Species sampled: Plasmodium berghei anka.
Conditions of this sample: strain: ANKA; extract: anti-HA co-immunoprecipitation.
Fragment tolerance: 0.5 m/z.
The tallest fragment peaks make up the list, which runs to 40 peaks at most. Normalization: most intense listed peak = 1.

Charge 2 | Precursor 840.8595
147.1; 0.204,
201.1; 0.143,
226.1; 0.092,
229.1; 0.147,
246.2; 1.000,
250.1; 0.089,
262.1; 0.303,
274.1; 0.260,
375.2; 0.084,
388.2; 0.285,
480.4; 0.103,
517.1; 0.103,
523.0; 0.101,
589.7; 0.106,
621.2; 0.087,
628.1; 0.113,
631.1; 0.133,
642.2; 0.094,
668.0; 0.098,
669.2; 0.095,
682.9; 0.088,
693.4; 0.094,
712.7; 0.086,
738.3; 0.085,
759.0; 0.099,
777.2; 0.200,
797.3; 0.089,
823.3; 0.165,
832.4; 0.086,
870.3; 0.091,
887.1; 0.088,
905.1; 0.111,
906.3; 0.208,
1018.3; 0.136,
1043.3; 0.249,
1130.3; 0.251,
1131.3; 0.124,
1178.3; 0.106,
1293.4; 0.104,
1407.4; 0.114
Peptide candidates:
1) C[Carbamidomethyl]INYSHENC[Carbamidomethyl]QIDK, probability 99%
Monoisotopic mass: 1679.7032 Da
Cleavages seen: 11 of 12
Order taken from the database: C1-I2
Peak labels:
- 147.1: y1+
- 246.2: a2+
- 262.1: y2+
- 274.1: b2+
- 375.2: y3+
- 388.2: b3+
- 523.0: a4+
- 589.7: b9++
- 621.2: b5-NH3+
- 777.2: y6+
- 887.1: b7-NH3+
- 906.3: y7+
- 1018.3: b8+
- 1043.3: y8+
- 1130.3: y9+
- 1131.3: y9+ 13C
- 1178.3: b9+
- 1293.4: y10+
- 1407.4: y11+